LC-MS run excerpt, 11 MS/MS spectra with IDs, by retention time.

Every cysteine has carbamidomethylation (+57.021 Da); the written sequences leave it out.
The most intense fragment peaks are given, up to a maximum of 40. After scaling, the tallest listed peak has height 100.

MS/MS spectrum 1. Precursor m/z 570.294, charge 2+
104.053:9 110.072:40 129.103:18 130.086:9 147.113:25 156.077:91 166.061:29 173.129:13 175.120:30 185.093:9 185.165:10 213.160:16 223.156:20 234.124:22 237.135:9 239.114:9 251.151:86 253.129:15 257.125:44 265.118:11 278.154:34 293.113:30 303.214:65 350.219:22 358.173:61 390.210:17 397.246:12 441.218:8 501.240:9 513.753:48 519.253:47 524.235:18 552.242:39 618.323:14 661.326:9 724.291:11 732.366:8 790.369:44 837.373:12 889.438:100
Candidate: LHVENEDKR
Conf.: 0.99
Calculated monoisotopic mass: 1138.5731 Da
Bond coverage: 6 of 8
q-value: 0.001
Peak identities: 175.120 = y1; 303.214 = y2; 661.326 = y5; 790.369 = y6; 889.438 = y7; 513.753 = y8^2+; 251.151 = b2; 350.219 = b3; 837.373 = b7; 223.156 = a2; 237.135 = int. HV; 110.072 = immonium H
Further peaks fit a co-eluting peptide: TVHQQDHSNPSNSNNVEQSR (4+), giving 390.210 = y3; 519.253 = y4; 618.323 = y5; 732.366 = y6

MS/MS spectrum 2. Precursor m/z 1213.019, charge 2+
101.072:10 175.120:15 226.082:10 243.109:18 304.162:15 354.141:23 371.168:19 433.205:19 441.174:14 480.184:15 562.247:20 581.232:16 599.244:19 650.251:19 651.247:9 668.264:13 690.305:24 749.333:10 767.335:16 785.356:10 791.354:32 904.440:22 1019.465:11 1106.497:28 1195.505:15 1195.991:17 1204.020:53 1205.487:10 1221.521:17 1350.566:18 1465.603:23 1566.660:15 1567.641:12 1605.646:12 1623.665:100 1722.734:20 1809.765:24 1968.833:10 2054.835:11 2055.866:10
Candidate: QNQSGTSVGTDEDSDLTQEEER
Conf.: 0.99
Calculated monoisotopic mass: 2424.0161 Da
Bond coverage: 17 of 21
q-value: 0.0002
Peak identities: 175.120 = y1; 304.162 = y2; 433.205 = y3; 562.247 = y4; 690.305 = y5; 791.354 = y6; 904.440 = y7; 1019.465 = y8; 1106.497 = y9; 1221.521 = y10; 1350.566 = y11; 1465.603 = y12; 1623.665 = y14; 1722.734 = y15; 1809.765 = y16; 243.109 = b2; 371.168 = b3; 1605.646 = y14-18; 226.082 = b2-17; 354.141 = b3-17; 441.174 = b4-17; 599.244 = b6-17; 101.072 = a1; 1204.020 = precursor-18^2+

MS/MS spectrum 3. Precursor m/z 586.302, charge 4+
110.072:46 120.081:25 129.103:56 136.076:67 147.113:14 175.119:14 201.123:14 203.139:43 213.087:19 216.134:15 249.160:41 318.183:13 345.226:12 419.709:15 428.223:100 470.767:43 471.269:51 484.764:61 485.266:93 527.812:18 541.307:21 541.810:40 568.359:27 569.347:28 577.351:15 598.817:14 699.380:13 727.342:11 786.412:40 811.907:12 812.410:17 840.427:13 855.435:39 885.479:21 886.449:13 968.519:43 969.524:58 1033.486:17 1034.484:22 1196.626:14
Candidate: IYDLSKPEAEPDVVSGHTSGIK
Conf.: 0.90
Calculated monoisotopic mass: 2341.1802 Da
Bond coverage: 6 of 21
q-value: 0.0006
Peak identities: 147.113 = y1; 699.380 = y7; 786.412 = y8; 885.479 = y9; 1196.626 = y12; 598.817 = y12^2+; 811.907 = y16^2+; 129.103 = y1-18; 1033.486 = b20-17^2+; 249.160 = a2; 110.072 = immonium H; 136.076 = immonium Y; 812.410 = y16^2+ iso1

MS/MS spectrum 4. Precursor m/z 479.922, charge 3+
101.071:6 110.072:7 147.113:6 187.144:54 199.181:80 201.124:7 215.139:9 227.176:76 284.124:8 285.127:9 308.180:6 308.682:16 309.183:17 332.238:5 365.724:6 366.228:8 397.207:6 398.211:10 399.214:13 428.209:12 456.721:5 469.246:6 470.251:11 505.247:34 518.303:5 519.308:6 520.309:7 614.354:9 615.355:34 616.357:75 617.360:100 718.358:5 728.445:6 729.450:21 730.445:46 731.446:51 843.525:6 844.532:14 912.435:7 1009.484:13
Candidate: TLTLPGHEDWIR
Conf.: 0.90
Calculated monoisotopic mass: 1436.7412 Da
Bond coverage: 5 of 11
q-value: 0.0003
Peak identities: 718.358 = y5; 428.209 = y6^2+; 912.435 = y7; 456.721 = y7^2+; 1009.484 = y8; 505.247 = y8^2+; 215.139 = b2; 187.144 = a2; 110.072 = immonium H

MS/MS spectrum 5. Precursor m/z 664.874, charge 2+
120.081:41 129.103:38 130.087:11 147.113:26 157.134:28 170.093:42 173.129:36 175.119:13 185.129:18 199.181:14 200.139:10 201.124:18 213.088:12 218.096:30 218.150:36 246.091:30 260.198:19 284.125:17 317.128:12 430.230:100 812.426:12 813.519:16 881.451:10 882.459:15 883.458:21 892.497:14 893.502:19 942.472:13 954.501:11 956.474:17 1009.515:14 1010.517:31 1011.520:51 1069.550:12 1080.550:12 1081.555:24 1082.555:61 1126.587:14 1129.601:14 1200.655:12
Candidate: KADSNPLTEILK
Conf.: 0.90
Calculated monoisotopic mass: 1327.7347 Da
Bond coverage: 6 of 11
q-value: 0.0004
Peak identities: 147.113 = y1; 260.198 = y2; 813.519 = y7; 1129.601 = y10; 1200.655 = y11; 200.139 = b2; 956.474 = b9; 1069.550 = b10; 129.103 = y1-18; 130.087 = y1-17

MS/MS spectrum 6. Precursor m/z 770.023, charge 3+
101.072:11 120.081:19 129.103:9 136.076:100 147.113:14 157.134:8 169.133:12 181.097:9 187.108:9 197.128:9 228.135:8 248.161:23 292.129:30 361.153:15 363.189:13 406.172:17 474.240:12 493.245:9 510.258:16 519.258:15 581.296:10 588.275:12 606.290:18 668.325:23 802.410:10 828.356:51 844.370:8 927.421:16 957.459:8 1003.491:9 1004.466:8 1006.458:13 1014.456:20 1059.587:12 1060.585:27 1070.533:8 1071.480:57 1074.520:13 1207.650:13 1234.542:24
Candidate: YQNLSPVGSGAYGSVCSAFDTK
Conf.: 0.99
Calculated monoisotopic mass: 2307.0478 Da
Bond coverage: 17 of 21
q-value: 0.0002
Peak identities: 147.113 = y1; 248.161 = y2; 363.189 = y3; 510.258 = y4; 581.296 = y5; 668.325 = y6; 828.356 = y7; 927.421 = y8; 1014.456 = y9; 1071.480 = y10; 1234.542 = y11; 292.129 = b2; 406.172 = b3; 519.258 = b4; 606.290 = b5; 802.410 = b7; 1003.491 = b10; 1074.520 = b11; 129.103 = y1-18; 588.275 = b5-18; 169.133 = int. PV-28; 187.108 = int. SV; 197.128 = int. PV; 228.135 = int. NL; 101.072 = immonium Q; 120.081 = immonium F; 136.076 = immonium Y

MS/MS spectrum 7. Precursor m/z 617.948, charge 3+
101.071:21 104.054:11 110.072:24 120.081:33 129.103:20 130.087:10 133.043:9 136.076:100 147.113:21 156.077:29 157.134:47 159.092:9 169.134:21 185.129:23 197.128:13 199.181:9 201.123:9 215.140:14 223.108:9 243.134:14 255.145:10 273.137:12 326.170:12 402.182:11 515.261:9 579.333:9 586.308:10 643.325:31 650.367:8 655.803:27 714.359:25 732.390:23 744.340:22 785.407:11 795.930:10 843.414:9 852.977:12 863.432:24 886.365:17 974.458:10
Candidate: NWQDSSVSYAAGALM(+15.99)VH
Conf.: 0.99
Calculated monoisotopic mass: 1850.8257 Da
Bond coverage: 8 of 16
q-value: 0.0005
Peak identities: 156.077 = y1; 255.145 = y2; 402.182 = y3; 515.261 = y4; 586.308 = y5; 643.325 = y6; 714.359 = y7; 785.407 = y8; 650.367 = y7-64; 886.365 = b8-18; 273.137 = a2; 157.134 = int. AL-28; 185.129 = int. AL; 101.071 = immonium Q; 104.054 = immonium M; 110.072 = immonium H; 136.076 = immonium Y; 159.092 = immonium W

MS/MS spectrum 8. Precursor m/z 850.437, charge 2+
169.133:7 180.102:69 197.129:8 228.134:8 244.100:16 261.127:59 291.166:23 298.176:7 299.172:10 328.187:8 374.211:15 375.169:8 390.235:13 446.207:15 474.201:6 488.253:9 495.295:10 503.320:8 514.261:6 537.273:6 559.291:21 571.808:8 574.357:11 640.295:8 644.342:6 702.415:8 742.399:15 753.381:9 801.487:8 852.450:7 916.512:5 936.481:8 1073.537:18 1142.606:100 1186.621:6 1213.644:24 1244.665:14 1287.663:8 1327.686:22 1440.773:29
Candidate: DTPVTIHNLEEYLR
Conf.: 0.90
Calculated monoisotopic mass: 1698.8577 Da
Bond coverage: 5 of 13
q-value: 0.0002
Peak identities: 936.481 = y7; 1073.537 = y8; 537.273 = y8^2+; 1186.621 = y9; 1287.663 = y10; 644.342 = y10^2+; 742.399 = y12^2+
Further peaks fit a co-eluting peptide: IM(+15.99)LNAPEDVQALVSGK (2+), giving 261.127 = b2; 291.166 = y3; 374.211 = b3; 390.235 = y4; 488.253 = b4; 503.320 = y5; 559.291 = b5; 574.357 = y6; 702.415 = y7; 801.487 = y8; 916.512 = y9; 1142.606 = y11; 1213.644 = y12; 1327.686 = y13; 1440.773 = y14

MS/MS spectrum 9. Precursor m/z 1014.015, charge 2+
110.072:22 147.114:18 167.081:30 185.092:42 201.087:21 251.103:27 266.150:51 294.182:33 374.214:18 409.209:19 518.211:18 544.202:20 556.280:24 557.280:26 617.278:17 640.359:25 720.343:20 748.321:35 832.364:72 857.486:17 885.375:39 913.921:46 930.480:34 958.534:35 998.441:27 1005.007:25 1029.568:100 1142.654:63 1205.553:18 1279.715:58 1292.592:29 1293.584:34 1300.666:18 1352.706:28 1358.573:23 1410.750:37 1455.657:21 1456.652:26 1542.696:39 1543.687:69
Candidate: VSDDTVMHLATAEALVAAGR
Conf.: 0.90
Calculated monoisotopic mass: 2026.0153 Da
Bond coverage: 8 of 19
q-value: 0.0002
Peak identities: 374.214 = y4; 857.486 = y9; 958.534 = y10; 1029.568 = y11; 1142.654 = y12; 1279.715 = y13; 640.359 = y13^2+; 1410.750 = y14; 518.211 = b5; 617.278 = b6; 748.321 = b7; 885.375 = b8; 1005.007 = precursor-18^2+; 201.087 = int. AE; 110.072 = immonium H

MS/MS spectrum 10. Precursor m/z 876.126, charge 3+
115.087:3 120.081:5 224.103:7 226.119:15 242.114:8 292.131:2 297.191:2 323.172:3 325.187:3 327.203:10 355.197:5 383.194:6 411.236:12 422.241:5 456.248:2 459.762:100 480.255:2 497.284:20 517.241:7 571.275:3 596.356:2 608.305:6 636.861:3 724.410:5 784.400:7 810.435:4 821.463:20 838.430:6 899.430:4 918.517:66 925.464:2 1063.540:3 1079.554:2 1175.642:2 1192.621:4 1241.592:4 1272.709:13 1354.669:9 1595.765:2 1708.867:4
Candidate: SGFPQPGIDPSTGLPSGLPPGAVPPGAR
Conf.: 0.90
Calculated monoisotopic mass: 2625.3551 Da
Bond coverage: 12 of 27
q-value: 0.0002
Peak identities: 497.284 = y5; 596.356 = y6; 724.410 = y8; 821.463 = y9; 411.236 = y9^2+; 918.517 = y10; 459.762 = y10^2+; 1272.709 = y14; 636.861 = y14^2+; 292.131 = b3; 517.241 = b5; 784.400 = b8; 899.430 = b9; 1241.592 = b13; 1354.669 = b14; 1595.765 = b17; 1708.867 = b18; 480.255 = y5-17; 224.103 = int. PSG-18; 226.119 = int. PQ; 242.114 = int. PSG; 323.172 = int. PQP; 325.187 = int. PGAV; 355.197 = int. GLPS; 383.194 = int. PGID; 422.241 = int. PPGAV; 456.248 = int. PSTGL; 608.305 = int. PQPGID; 120.081 = immonium F

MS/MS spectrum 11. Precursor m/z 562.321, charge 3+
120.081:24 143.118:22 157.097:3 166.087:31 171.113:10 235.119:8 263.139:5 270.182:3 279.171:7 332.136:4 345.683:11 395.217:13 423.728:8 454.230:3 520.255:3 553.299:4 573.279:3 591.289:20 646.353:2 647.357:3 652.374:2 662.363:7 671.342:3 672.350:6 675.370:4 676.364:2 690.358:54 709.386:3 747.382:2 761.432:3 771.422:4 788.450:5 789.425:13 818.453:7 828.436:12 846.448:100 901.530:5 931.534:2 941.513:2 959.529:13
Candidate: AVSEGNLLLLNEALTK
Conf.: 0.90
Calculated monoisotopic mass: 1683.9407 Da
Bond coverage: 5 of 15
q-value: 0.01
Peak identities: 675.370 = y6; 788.450 = y7; 901.530 = y8; 171.113 = b2; 671.342 = b7; 771.422 = y7-17; 143.118 = a2

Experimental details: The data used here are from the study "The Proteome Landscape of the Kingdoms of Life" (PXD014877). Proteins were digested with trypsin. The instrument was Q Exactive, and the fragmentation method was HCD.